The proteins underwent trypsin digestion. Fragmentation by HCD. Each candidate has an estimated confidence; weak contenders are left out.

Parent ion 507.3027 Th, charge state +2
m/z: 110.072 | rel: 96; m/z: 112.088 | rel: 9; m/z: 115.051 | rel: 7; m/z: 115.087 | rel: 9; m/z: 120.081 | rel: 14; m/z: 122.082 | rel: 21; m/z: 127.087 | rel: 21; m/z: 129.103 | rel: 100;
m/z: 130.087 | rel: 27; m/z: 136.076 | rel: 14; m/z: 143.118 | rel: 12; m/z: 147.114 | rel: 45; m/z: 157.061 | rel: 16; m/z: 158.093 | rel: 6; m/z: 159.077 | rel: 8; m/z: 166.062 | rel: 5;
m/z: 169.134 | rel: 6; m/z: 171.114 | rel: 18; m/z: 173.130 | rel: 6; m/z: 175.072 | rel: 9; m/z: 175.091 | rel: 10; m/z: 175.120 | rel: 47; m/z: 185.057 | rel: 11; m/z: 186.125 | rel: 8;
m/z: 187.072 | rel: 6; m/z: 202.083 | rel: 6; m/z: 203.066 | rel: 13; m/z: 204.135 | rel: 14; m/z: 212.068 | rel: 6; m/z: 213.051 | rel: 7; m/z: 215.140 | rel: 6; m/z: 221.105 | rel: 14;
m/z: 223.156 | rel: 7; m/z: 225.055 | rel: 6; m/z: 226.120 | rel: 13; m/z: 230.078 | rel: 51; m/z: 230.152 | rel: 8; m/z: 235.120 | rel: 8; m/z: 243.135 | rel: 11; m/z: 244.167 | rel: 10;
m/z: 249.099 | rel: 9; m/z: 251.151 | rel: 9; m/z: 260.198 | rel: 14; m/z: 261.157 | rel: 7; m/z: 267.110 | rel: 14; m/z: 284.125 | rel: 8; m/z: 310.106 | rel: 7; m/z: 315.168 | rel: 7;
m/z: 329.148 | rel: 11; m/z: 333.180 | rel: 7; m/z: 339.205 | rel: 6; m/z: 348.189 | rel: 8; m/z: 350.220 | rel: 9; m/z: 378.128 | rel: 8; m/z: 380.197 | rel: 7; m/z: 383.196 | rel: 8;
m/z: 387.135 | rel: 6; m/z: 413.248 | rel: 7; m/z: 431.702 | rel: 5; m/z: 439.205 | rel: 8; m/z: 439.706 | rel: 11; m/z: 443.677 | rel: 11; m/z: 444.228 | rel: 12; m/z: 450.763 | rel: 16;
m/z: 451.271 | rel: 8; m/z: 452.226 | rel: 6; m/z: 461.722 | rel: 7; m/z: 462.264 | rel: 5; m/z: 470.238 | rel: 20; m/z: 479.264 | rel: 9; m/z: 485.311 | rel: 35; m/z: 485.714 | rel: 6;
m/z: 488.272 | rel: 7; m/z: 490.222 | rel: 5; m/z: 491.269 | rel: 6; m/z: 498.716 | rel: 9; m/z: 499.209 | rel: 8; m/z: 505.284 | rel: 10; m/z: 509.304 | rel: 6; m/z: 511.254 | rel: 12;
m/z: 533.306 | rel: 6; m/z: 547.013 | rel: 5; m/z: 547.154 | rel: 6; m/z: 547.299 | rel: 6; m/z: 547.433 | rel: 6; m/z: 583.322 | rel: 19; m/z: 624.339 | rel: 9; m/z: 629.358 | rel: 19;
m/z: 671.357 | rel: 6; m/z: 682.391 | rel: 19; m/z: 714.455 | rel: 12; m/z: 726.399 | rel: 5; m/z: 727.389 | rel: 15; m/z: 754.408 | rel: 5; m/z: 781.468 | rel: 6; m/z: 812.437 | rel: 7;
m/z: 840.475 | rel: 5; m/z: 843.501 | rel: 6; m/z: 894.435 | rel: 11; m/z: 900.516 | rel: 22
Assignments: 129.103 y1-H2O; 147.114 y1; 485.311 y4; 130.087 y1-NH3; 900.516 y8; 171.114 b2; 450.763 y8^2; 260.198 y2; 143.118 a2; 714.455 y6; 383.196 b4-H2O; 413.248 y7-H2O^2; 843.501 y7; 754.408 b7
Likeliest peptide: LGETKPQLK 99%
Theoretical neutral mass: 1012.5917 Da; Precursor error: -0.8 ppm; Bonds covered: 6 of 8; Precursor neutral mass: 1012.591 Da; Residues whose order the peaks leave open: T4-K5, P6-Q7